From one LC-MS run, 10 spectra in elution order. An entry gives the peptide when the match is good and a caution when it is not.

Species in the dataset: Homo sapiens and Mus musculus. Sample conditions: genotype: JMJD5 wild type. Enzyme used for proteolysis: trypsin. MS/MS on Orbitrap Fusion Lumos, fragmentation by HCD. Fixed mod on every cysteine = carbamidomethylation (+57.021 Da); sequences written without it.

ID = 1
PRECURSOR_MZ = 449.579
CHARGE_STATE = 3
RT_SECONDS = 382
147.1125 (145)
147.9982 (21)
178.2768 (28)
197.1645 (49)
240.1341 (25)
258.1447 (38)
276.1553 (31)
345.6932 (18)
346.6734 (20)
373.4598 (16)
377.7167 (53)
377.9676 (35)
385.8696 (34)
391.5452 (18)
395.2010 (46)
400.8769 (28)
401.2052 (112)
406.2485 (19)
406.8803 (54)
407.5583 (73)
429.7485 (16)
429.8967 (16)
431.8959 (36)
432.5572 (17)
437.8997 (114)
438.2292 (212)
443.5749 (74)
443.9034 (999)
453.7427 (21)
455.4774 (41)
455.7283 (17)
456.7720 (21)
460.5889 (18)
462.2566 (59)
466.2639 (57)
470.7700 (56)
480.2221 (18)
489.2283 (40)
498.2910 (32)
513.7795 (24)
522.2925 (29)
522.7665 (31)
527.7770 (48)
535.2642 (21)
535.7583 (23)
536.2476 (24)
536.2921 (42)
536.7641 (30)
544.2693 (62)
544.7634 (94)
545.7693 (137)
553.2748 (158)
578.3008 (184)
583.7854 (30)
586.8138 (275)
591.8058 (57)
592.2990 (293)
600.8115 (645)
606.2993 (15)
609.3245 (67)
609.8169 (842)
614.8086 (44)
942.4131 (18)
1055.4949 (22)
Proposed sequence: KIQREREMEK, 99%
PTMs: none | Formula: C55H99N19O18S | Intensity explained: 63% | Source protein: Nuclear speckle splicing regulatory protein 1 (NSRP1, Q9H0G5) | Species: Homo sapiens | Stretches of unproven order: Q3-E5
What each peak is:
y1 147.11
y2-H2O 258.14
y2 276.16
y5^2+ 346.67
b6^2+ 406.25
y9^3+ 406.88
p-H2O^3+ 443.57
p-NH3^3+ 443.90
b7-NH3^2+ 462.26
b7^2+ 470.77
b8-NH3^2+ 527.78
b8^2+ 536.29
y8-H2O^2+ 544.27
y8-NH3^2+ 544.76
y8^2+ 553.27
b9-H2O^2+ 591.81
b9-NH3^2+ 592.30
b9^2+ 600.81
y9^2+ 609.82

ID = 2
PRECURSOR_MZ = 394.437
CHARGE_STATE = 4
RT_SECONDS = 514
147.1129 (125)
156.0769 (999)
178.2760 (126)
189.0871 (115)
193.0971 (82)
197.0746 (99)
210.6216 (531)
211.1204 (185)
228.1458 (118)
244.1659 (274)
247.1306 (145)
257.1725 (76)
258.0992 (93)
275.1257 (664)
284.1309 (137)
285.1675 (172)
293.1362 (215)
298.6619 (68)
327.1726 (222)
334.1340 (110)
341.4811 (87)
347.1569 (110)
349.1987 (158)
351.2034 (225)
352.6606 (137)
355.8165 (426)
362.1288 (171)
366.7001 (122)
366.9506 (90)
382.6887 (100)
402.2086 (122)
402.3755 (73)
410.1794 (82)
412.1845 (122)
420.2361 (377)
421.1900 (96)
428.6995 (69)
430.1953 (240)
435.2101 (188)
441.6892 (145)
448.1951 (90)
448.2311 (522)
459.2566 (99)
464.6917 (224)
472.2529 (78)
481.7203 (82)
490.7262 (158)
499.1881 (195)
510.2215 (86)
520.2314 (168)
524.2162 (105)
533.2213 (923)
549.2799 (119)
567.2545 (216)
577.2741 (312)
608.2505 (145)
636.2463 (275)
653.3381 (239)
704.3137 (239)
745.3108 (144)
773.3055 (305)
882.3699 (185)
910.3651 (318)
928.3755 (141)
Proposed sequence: ARGYEESEGHNTPK, 99%
PTMs: none | Formula: C65H99N21O25 | Intensity explained: 26% | Source protein: MORC family CW-type zinc finger protein 4 (MORC4, Q8TE76) | Species: Homo sapiens | Stretches of unproven order: A1-R2, S7-E8, N11-T12
What each peak is:
y1 147.11
b2-NH3 211.12
b2 228.15
y2 244.17
a3 257.17
b3 285.17
y5^2+ 298.66
y6^2+ 327.17
y7-H2O^2+ 382.69
GHNT internal 410.18
a4 420.24
y8^2+ 435.21
b4 448.23
y4 459.26
y9-H2O^2+ 490.73
a5 549.28
b5 577.27
y6 653.34

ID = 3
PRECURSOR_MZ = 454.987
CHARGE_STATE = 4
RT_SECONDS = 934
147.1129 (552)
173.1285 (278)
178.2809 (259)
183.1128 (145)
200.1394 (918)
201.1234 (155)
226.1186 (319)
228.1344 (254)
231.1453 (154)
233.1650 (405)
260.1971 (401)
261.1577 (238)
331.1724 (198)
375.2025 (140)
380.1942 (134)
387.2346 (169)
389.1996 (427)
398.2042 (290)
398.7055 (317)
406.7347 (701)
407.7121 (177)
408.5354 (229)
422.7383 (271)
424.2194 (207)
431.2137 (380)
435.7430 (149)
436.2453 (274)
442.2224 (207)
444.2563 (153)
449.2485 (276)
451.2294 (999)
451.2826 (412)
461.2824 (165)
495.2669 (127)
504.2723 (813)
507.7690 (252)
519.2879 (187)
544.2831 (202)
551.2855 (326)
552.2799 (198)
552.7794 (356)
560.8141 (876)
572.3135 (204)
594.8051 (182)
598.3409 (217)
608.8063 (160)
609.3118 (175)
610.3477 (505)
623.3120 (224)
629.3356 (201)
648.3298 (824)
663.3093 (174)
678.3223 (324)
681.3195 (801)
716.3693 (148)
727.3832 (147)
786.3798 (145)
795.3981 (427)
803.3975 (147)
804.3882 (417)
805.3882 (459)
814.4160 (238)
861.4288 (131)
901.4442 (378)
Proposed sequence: SSRLQGSSLSSESARHK, 99%
PTMs: none | Formula: C72H125N27O28 | Intensity explained: 27% | Source protein: Adenomatous polyposis coli protein (APC, P25054) | Species: Homo sapiens | Stretches of unproven order: S1-R3, S13-H16
What each peak is:
y1 147.11
b3 331.17
y7-H2O^2+ 398.71
y7^2+ 407.71
y8-H2O^2+ 442.22
b4 444.26
y8^2+ 451.23
y9^2+ 507.77
y10^2+ 551.29
b5 572.31
y11^2+ 594.81
y5 598.34
y12^2+ 623.31
b6 629.34
b7 716.37
y6 727.38
b8-NH3 786.38
b8 803.40
y7 814.42
y8 901.44

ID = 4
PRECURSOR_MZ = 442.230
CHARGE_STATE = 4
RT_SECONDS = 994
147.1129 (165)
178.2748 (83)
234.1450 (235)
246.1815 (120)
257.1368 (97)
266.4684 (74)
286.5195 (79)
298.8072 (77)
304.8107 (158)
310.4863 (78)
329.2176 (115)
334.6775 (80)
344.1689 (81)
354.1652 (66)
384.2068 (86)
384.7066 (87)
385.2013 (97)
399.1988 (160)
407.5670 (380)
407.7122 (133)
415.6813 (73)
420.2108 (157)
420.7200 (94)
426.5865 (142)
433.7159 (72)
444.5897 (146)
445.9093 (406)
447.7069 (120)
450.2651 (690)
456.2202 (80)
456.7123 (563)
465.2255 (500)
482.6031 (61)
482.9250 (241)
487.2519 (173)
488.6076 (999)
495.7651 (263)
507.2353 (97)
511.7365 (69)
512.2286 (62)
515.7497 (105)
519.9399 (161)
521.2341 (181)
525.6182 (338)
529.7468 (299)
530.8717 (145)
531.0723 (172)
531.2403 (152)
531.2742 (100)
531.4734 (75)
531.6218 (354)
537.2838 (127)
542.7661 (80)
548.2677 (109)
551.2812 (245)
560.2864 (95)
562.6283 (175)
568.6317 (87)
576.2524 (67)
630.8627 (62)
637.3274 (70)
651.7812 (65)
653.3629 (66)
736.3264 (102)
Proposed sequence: EQHQALRQQVQADSK, 90%
PTMs: none | Formula: C72H120N26O26 | Intensity explained: 13% | Source protein: Syntaxin-binding protein 4 (STXBP4, Q6ZWJ1) | Species: Homo sapiens | Stretches of unproven order: E1-Q9, A12-D13
What each peak is:
y1 147.11
y2 234.15
y4 420.21
b8-H2O^2+ 487.25
y5-NH3 531.24
y5 548.27
b9-H2O^2+ 551.28
b9^2+ 560.29
b5-H2O 576.25

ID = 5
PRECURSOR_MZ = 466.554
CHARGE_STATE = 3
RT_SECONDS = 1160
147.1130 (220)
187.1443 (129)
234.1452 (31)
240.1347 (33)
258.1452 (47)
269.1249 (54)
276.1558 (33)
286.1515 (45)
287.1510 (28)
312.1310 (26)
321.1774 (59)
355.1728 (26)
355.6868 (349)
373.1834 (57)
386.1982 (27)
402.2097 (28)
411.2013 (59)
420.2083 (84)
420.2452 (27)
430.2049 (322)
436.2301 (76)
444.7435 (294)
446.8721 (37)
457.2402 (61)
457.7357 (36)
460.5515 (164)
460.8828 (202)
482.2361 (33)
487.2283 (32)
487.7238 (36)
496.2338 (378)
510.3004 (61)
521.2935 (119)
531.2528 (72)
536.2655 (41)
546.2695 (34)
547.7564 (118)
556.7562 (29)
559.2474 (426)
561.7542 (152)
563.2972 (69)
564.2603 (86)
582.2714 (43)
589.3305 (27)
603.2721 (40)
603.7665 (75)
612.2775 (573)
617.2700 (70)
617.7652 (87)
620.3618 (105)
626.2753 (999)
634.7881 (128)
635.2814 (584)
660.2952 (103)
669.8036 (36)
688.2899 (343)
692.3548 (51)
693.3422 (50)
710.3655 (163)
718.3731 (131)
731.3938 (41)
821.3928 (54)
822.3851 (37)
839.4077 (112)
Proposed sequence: RESGEEFRMEK, 99%
PTMs: none | Formula: C57H92N18O21S | Intensity explained: 71% | Stretches of unproven order: R1-E2
What each peak is:
y1 147.11
y2-H2O 258.15
b2-NH3 269.12
y2 276.16
b2 286.15
b3-H2O 355.17
y5^2+ 355.69
b3 373.18
a4 402.21
y6-H2O^2+ 411.20
y6^2+ 420.21
b4 430.20
p-H2O^3+ 460.55
p-NH3^3+ 460.88
b8-H2O^2+ 487.23
b8-NH3^2+ 487.72
b8^2+ 496.23
a5 531.25
y4-NH3 546.27
y9-H2O^2+ 547.76
y9^2+ 556.76
b5 559.25
b9^2+ 561.75
y4 563.30
EFRM internal 564.26
y10-H2O^2+ 612.28
b10-H2O^2+ 617.27
b10-NH3^2+ 617.77
b10^2+ 626.28
a6 660.30
b6 688.29
y5-H2O 692.35
y5-NH3 693.34
y5 710.37
y6-H2O 821.39
y6-NH3 822.39
y6 839.41

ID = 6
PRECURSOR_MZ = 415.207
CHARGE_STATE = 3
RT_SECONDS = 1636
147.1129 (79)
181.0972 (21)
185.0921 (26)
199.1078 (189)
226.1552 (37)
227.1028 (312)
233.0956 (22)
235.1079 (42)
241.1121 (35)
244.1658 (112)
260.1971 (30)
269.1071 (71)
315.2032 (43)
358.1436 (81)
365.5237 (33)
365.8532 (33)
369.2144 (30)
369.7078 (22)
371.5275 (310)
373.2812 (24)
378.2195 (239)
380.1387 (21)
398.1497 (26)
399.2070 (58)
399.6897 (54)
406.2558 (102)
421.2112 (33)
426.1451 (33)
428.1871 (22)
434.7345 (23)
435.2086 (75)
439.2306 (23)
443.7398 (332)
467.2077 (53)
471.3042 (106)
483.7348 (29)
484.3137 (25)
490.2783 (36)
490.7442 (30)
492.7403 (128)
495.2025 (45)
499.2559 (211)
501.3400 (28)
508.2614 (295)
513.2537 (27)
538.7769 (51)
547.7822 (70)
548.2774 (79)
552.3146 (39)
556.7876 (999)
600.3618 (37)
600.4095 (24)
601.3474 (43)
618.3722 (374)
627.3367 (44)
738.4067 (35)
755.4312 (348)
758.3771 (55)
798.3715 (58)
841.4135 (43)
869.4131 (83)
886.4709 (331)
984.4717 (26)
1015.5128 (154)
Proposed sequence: MPEMHFRAPK, 99%
PTMs: none | Formula: C55H86N16O13S2 | Intensity explained: 78% | Source protein: Neuroblast differentiation-associated protein AHNAK (AHNAK, Q09666) | Species: Homo sapiens | Stretches of unproven order: none
What each peak is:
y1 147.11
PE-CO internal 199.11
y2-H2O 226.16
PE internal 227.10
MH-CO internal 241.11
y2 244.17
MH internal 269.11
y3 315.20
b3 358.14
y6-NH3^2+ 369.71
y9^3+ 371.53
y6^2+ 378.22
EMH-H2O internal 380.14
EMH internal 398.15
y7^2+ 443.74
y4 471.30
PEMH internal 495.20
y8-H2O^2+ 499.26
y8^2+ 508.26
y9-H2O^2+ 547.78
y9-NH3^2+ 548.28
y9^2+ 556.79
y5-NH3 601.35
y5 618.37
y6-NH3 738.41
y6 755.43
PEMHFR internal 798.37
y7 886.47
y8 1015.51

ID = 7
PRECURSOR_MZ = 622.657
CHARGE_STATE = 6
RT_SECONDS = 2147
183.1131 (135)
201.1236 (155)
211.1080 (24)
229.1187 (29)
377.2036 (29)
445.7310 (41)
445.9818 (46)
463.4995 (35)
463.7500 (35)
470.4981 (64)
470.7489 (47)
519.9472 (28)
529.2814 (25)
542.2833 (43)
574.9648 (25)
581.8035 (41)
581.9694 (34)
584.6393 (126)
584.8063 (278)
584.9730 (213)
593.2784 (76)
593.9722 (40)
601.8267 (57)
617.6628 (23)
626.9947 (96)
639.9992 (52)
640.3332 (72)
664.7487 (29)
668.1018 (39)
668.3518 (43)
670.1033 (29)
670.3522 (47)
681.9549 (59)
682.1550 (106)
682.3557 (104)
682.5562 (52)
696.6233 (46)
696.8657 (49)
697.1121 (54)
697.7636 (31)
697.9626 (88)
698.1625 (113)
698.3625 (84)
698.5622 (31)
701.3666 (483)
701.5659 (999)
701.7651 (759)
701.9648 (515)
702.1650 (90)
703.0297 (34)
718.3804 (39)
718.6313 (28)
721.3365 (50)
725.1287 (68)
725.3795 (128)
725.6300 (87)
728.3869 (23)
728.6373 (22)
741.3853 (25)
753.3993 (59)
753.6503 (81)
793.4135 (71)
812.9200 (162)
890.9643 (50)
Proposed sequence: EVPSLERNEGRIAQPHHGVPYFRNILQSETEK, 60%
What each peak is:
a2 201.12
b2-H2O 211.11
b2 229.12
y3 377.20
y13^3+ 542.28
y30^6+ 584.64
y30^6+ isotope 584.81
y30^6+ 2nd isotope 584.97
y5 593.28
y16^3+ 640.00
y16^3+ isotope 640.33
b12-NH3^2+ 682.36
b19^3+ 703.03
y6 721.34
b7-H2O 793.41
y13^2+ 812.92
y15^2+ 890.96

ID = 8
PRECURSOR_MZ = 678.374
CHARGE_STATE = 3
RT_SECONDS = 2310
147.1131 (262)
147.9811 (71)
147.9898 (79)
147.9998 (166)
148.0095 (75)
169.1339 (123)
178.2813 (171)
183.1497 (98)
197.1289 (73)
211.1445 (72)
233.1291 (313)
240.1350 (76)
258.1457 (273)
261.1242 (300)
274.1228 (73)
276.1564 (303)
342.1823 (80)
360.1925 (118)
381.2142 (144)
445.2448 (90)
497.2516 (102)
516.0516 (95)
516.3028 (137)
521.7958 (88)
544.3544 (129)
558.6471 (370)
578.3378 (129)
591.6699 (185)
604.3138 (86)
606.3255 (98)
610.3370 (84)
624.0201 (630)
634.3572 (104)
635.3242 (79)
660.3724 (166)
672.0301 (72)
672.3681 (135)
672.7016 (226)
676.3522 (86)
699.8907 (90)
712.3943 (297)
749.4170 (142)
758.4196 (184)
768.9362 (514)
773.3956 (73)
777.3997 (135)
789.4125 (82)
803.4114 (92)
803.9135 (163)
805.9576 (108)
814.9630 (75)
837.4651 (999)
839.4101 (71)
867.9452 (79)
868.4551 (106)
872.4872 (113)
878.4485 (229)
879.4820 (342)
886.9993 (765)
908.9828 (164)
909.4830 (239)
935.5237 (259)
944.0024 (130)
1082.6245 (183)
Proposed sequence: YPVHIYRLLTTGTIEEK, 99%
PTMs: none | Formula: C94H149N23O27 | Intensity explained: 70% | Source protein: DNA repair and recombination protein RAD54B (RAD54B, Q9Y620) | Species: Homo sapiens | Stretches of unproven order: R7-L8, G12-T13
What each peak is:
y1 147.11
PV-CO internal 169.13
PV internal 197.13
a2 233.13
y2-H2O 258.15
b2 261.12
y2 276.16
b3-H2O 342.18
b3 360.19
b4 497.25
b8^2+ 521.80
y14^3+ 558.65
b9^2+ 578.34
y15^3+ 591.67
b5 610.34
y16^3+ 624.02
p-H2O^3+ 672.37
p-NH3^3+ 672.70
y6 676.35
y12^2+ 712.39
b13-H2O^2+ 749.42
b13^2+ 758.42
y13^2+ 768.94
b6 773.40
y7 777.40
b14-H2O^2+ 805.96
b14^2+ 814.96
y14^2+ 837.47
y8 878.45
b15^2+ 879.48
y15^2+ 887.00
y16^2+ 935.52
b16^2+ 944.00

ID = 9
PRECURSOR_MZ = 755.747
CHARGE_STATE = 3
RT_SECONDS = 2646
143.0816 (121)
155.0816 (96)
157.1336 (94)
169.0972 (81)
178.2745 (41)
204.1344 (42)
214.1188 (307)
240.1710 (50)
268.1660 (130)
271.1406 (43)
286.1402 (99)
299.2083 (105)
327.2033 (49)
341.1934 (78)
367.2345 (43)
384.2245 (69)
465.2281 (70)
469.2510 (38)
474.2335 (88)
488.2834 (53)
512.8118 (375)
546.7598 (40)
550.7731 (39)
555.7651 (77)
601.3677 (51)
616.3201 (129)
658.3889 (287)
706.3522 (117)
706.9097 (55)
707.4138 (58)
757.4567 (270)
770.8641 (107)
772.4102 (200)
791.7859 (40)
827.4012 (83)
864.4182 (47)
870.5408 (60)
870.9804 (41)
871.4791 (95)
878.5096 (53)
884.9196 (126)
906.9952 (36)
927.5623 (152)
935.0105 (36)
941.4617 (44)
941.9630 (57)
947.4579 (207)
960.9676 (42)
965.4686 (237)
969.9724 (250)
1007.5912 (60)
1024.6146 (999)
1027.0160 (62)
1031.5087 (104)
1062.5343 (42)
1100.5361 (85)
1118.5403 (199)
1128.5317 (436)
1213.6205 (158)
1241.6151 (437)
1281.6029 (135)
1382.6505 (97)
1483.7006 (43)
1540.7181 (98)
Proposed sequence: LSRAYDGTTYLPGIVGLNNIK, 99%
PTMs: none | Formula: C102H165N27O31 | Intensity explained: 57% | Stretches of unproven order: L1-D6, G7-T8, N18-K21
What each peak is:
PG internal 155.08
LPG internal 268.17
GIVG internal 327.20
PGIV internal 367.23
VGLN internal 384.22
b9-H2O^2+ 474.23
y4 488.28
y10^2+ 512.81
b10-H2O^2+ 555.77
y5 601.37
y6 658.39
b6 706.35
y7 757.46
b8 864.42
y8 870.54
y9 927.56
b9-H2O 947.46
b9 965.47
y10-NH3 1007.59
y10 1024.61
a10 1100.54
b10 1128.53
a11 1213.62
b11 1241.62

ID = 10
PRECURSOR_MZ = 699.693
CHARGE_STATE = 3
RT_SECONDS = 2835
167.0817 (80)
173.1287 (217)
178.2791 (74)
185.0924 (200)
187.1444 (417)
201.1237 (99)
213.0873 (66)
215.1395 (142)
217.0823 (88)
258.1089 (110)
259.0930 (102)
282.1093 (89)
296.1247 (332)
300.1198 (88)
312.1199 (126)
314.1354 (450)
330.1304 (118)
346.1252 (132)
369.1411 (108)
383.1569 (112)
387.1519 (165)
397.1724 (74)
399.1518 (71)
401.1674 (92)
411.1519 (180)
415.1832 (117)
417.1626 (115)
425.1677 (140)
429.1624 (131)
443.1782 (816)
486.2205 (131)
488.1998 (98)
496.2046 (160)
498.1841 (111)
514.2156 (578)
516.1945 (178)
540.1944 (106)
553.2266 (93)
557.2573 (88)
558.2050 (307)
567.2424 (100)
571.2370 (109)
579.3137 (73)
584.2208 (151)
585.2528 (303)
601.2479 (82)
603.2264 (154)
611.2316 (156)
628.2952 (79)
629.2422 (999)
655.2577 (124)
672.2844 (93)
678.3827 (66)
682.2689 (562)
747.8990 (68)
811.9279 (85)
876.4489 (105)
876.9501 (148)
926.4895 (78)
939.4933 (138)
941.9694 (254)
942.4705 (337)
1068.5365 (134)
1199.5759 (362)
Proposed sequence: TIMEQFNPSLRNFIAMGK, 60%
What each peak is:
a2 187.14
b2 215.14
y13^2+ 747.90
y14^2+ 811.93
y15^2+ 876.45
y15^2+ isotope 876.95
y16^2+ 941.97
y16^2+ isotope 942.47